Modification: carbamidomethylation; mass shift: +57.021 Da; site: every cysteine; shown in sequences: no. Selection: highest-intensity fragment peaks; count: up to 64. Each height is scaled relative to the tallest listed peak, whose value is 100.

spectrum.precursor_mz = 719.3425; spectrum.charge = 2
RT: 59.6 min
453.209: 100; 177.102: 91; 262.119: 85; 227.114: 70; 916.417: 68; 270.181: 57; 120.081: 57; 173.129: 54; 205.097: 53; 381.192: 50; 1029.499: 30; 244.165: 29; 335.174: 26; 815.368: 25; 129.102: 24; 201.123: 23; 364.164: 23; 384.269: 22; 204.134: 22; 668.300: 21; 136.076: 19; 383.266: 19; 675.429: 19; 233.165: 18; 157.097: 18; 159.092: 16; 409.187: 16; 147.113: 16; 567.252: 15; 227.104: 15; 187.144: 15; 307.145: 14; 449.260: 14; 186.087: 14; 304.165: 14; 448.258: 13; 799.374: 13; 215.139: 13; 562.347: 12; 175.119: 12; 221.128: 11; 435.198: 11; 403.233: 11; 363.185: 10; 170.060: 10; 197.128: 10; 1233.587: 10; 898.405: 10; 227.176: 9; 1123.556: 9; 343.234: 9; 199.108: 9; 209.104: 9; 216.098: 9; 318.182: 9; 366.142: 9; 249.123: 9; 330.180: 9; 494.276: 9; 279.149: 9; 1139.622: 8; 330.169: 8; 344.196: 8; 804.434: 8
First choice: GFGFITFTNPEHA
Probability correct: 0.99
Alternatives: none in contention
Mods: none
Formula: C68H92N16O19
Backbone bonds with an ion: 9 of 12
Measured neutral mass: 1436.670 Da
Order taken from the database: G1-F2, P10-E11, H12-A13
Assignments:
| m/z | ion |
|---|---|
| 227.114 | y2 |
| 453.209 | y4 |
| 567.252 | y5 |
| 668.300 | y6 |
| 815.368 | y7 |
| 916.417 | y8 |
| 1029.499 | y9 |
| 1233.587 | y11 |
| 205.097 | b2 |
| 262.119 | b3 |
| 409.187 | b4 |
| 209.104 | y2-H2O |
| 435.198 | y4-H2O |
| 898.405 | y8-H2O |
| 177.102 | a2 |
| 381.192 | a4 |
| 187.144 | int. IT-CO |
| 197.128 | int. IT-H2O |
| 199.108 | int. PE-CO |
| 215.139 | int. IT |
| 216.098 | int. TN |
| 221.128 | int. TF-CO |
| 227.104 | int. PE |
| 249.123 | int. TF |
| 318.182 | int. GFI |
| 364.164 | int. PEH |
| 120.081 | immonium F |

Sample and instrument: Taxonomy: Homo sapiens. The data were collected using HCD fragmentation.